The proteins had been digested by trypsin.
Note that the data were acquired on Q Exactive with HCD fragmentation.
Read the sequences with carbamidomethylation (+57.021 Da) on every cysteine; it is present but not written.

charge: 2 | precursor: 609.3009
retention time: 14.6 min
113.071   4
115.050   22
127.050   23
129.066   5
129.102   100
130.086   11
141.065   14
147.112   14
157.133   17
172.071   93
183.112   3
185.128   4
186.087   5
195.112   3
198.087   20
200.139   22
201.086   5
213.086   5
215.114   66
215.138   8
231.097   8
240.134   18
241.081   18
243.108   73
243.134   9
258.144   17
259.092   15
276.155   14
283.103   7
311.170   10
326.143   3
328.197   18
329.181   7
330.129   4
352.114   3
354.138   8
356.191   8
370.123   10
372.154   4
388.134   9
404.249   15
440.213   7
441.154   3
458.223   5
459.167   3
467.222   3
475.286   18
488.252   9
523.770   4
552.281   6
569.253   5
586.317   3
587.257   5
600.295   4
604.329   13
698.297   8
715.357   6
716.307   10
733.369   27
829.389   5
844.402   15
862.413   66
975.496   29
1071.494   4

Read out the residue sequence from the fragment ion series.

The 2+ precursor ion, m/z 609.3009, has neutral mass 1216.587 Da.

The y-ion series, read from the C-terminus, with a start of 19.018 (water plus a proton):
y1 147.112: +128.094 = K
y2 276.155: +129.043 = E
y3 404.249: +128.094 = K
y4 475.286: +71.037 = A
y5 604.329: +129.043 = E
y6 733.369: +129.040 = E
y7 862.413: +129.044 = E
y8 975.496: +113.083 = L/I
From the final y ion to the full peptide (MH+): 242.10 = tentatively N + Q, order unknown

The b series goes from the N-terminus, and its starting value is a proton (1.007):
b 115.050: +114.043 = a gap consistent with N, or G + G
b 172.071: +57.021 = G
b 243.108: +71.037 = A
b 356.191: +113.083 = L/I
b 1071.494: +715.303 = a gap (residues unknown)
The whole peptide (MH+ - H2O) lies 128.09 above the last b ion, matching K

Together the steps give {114.043}GALEEEAKEK, with each open stretch written as its mass. Read L as L or I.

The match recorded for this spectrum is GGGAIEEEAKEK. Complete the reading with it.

GG weighs 114.043, for the gap of 114.043.
The whole peptide comes to 1216.594 Da, against 1216.587 measured.

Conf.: 99%
Matched peaks:
115.05  b_2
129.07  internal-GA
129.10  y_1-H2O
130.09  y_1-NH3
147.11  y_1
157.13  internal-AI-CO
172.07  b_3
185.13  internal-AI
186.09  internal-GGA
200.14  internal-AK
201.09  internal-EA
215.11  a_4
215.14  internal-IE-CO
231.10  internal-EE-CO
241.08  internal-EE-H2O
243.11  b_4
243.13  internal-IE
258.14  y_2-H2O
259.09  internal-EE
276.16  y_2
311.17  internal-EAK-H2O
328.20  a_5
329.18  internal-EAK
330.13  internal-EEA
356.19  b_5
370.12  internal-EEE-H2O
388.13  internal-EEE
404.25  y_3
458.22  internal-EEAK
467.22  b_6-H2O
475.29  y_4
488.25  y_8++
523.77  y_9++
552.28  y_10++
586.32  y_5-H2O
600.30  precursor-H2O++
604.33  y_5
715.36  y_6-H2O
733.37  y_6
844.40  y_7-H2O
862.41  y_7
975.50  y_8
1071.49  b_11